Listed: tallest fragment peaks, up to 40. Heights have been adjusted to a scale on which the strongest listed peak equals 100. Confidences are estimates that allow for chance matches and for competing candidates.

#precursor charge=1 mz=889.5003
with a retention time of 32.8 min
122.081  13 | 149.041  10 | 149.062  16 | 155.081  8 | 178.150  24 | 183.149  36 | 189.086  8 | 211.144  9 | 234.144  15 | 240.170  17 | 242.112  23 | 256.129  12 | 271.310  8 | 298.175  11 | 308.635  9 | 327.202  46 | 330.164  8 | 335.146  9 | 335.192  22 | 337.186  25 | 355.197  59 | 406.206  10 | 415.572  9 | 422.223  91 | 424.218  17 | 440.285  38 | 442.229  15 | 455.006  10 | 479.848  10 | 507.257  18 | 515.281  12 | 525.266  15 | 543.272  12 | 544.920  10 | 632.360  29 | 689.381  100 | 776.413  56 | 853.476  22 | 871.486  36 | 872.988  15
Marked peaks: internal-GP = 155.08; internal-PI-CO = 183.15; internal-ST = 189.09; internal-PI = 211.14; y(2) = 234.14; internal-SGP = 242.11; internal-PIS = 298.18; a(4) = 327.20; y(3) = 335.19; b(4)-H2O = 337.19; b(4) = 355.20; y(4) = 422.22; y(6) = 632.36; y(7) = 689.38; y(8) = 776.41; parent-H2O = 871.49
What it could be:
  ISGPISTSK | almost certain
PTMs: none; Calculated mass: 888.4916 Da; Mass error: +1.5 ppm; Share of listed intensity explained: 63%; Backbone bonds with an ion: 7 of 8; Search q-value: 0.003; Source protein: Cytospin-A (SPECC1L, Q69YQ0); Position in protein: 888-896; Measured neutral mass: 888.493 Da; Order not fixed by the main ion series: S8-K9

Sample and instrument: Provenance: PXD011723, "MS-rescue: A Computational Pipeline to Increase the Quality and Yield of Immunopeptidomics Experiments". This one is from Homo sapiens. Sample conditions: strain: Jurkat; material: cells; health: T-cell acute lymphoblastic leukemia; treatment: lysis with sodium deoxycholate; dose: 0.25% (w/v); extract: HLA class I immunoprecipitation (W6/32); fraction: pooled odd fractions. There was no protease digestion in this experiment. The experiment used Orbitrap Fusion Lumos as its mass spectrometer.